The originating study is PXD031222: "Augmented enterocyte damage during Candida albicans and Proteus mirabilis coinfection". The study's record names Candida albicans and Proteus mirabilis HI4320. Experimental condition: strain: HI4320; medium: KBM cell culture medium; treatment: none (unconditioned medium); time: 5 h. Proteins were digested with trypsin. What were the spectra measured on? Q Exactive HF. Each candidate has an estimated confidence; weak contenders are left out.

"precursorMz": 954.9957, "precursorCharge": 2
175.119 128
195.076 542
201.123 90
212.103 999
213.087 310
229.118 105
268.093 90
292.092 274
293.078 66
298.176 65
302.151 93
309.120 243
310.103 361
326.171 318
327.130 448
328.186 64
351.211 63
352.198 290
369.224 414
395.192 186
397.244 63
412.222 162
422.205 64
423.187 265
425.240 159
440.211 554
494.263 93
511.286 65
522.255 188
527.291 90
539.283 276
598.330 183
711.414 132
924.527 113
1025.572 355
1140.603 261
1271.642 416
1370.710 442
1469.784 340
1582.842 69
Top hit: NPDIVVMDTNVIASAPPR (near certain)
Monoisotopic mass: 1907.9775 Da | Precursor mass error: -0.3 ppm | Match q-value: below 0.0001 | Protein's organism: Proteus mirabilis | Precursor neutral mass: 1907.977 Da | Order not fixed by the main ion series: N1-P2, N10-V11, S14-A15
Fragment assignments:
175.119,y_1
195.076,b_2-NH3
201.123,internal-DI-CO
212.103,b_2
213.087,internal-PD
229.118,internal-DI
309.120,b_3-H2O
310.103,b_3-NH3
326.171,internal-PDI
327.130,b_3
328.186,internal-DIV
352.198,y_3-NH3
369.224,y_3
412.222,a_4
422.205,b_4-H2O
423.187,b_4-NH3
425.240,internal-PDIV
440.211,b_4
511.286,a_5
522.255,b_5-NH3
527.291,y_5
539.283,b_5
598.330,y_6
711.414,y_7
924.527,y_9
1025.572,y_10
1140.603,y_11
1271.642,y_12
1370.710,y_13
1469.784,y_14